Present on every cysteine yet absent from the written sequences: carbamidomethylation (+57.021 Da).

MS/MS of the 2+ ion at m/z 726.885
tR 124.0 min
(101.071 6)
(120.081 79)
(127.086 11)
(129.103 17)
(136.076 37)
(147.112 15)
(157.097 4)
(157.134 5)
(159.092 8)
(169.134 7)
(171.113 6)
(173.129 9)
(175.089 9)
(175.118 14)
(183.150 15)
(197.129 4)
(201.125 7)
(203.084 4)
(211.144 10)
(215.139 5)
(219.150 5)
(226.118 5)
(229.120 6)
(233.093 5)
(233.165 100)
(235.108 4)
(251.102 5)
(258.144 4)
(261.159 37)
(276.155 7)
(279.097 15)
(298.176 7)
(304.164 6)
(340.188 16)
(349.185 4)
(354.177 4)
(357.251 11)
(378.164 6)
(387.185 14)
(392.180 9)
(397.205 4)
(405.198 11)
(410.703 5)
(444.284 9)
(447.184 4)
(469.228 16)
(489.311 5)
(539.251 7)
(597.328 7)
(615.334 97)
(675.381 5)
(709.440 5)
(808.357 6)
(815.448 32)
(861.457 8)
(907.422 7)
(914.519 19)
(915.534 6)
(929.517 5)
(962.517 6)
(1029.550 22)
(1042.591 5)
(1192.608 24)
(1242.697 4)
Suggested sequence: FLYDVSLPIEEK (secure, 99%)
Chemical formula: C69H105N13O21; Calculated mass: 1451.7548 Da; Cleavages seen: 8 of 11; From protein: C-1-tetrahydrofolate synthase, cytoplasmic (DPMN_089028, A0A9D4KVM2)
Interpreted peaks:
(101.071 6) n/a
(120.081 79) imm F
(127.086 11) n/a
(129.103 17) y1-18
(136.076 37) imm Y
(147.112 15) y1
(157.097 4) n/a
(157.134 5) n/a
(159.092 8) n/a
(169.134 7) n/a
(171.113 6) n/a
(173.129 9) internal SL-28
(175.089 9) n/a
(175.118 14) n/a
(183.150 15) internal LP-28
(197.129 4) n/a
(201.125 7) internal SL
(203.084 4) n/a
(211.144 10) internal LP
(215.139 5) n/a
(219.150 5) n/a
(226.118 5) n/a
(229.120 6) n/a
(233.093 5) n/a
(233.165 100) a2
(235.108 4) n/a
(251.102 5) internal YD-28
(258.144 4) y2-18
(261.159 37) b2
(276.155 7) y2
(279.097 15) internal YD
(298.176 7) internal SLP
(304.164 6) n/a
(340.188 16) internal PIE
(349.185 4) n/a
(354.177 4) n/a
(357.251 11) n/a
(378.164 6) internal YDV
(387.185 14) y3-18
(392.180 9) internal LYD
(397.205 4) n/a
(405.198 11) y3
(410.703 5) n/a
(444.284 9) n/a
(447.184 4) n/a
(469.228 16) internal PIEE
(489.311 5) n/a
(539.251 7) b4
(597.328 7) y5-18
(615.334 97) y5
(675.381 5) n/a
(709.440 5) n/a
(808.357 6) n/a
(815.448 32) y7
(861.457 8) n/a
(907.422 7) n/a
(914.519 19) y8
(915.534 6) n/a
(929.517 5) n/a
(962.517 6) n/a
(1029.550 22) y9
(1042.591 5) n/a
(1192.608 24) y10
(1242.697 4) n/a

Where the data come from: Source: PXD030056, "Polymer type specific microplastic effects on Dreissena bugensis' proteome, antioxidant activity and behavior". The sample originates from Dreissena rostriformis bugensis. Recorded for this sample: material: digestive gland. Proteolytic enzyme: trypsin. Measured on Q Exactive HF-X.